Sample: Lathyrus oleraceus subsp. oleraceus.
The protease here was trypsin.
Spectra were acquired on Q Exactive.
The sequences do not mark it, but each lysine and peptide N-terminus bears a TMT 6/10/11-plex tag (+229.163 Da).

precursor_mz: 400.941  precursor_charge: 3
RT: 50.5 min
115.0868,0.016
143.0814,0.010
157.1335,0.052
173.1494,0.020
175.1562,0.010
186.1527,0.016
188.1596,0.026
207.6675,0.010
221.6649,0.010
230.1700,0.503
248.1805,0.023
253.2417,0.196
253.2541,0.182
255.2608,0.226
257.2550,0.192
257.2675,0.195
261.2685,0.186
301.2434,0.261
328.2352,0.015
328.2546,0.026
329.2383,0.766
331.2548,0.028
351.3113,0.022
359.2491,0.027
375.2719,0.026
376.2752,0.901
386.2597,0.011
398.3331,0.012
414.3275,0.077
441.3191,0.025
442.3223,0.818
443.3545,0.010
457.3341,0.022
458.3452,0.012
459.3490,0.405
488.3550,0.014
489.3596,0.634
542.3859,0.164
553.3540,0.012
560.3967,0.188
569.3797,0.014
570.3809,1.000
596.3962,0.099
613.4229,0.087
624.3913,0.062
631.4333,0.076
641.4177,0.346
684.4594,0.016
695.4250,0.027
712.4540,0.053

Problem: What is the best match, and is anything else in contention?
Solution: VLQAALK
Confidence: 99%

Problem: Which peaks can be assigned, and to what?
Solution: {"115.0868": "int(AA-CO)", "143.0814": "int(AA)", "230.1700": "cleaved tag", "301.2434": "a1", "329.2383": "b1", "359.2491": "y1-NH3", "376.2752": "y1", "414.3275": "a2", "442.3223": "b2", "489.3596": "y2", "542.3859": "a3", "553.3540": "b3-NH3", "560.3967": "y3", "570.3809": "b3", "613.4229": "y4-H2O", "624.3913": "b4-NH3", "631.4333": "y4", "641.4177": "b4", "684.4594": "a5", "695.4250": "b5-NH3", "712.4540": "b5"}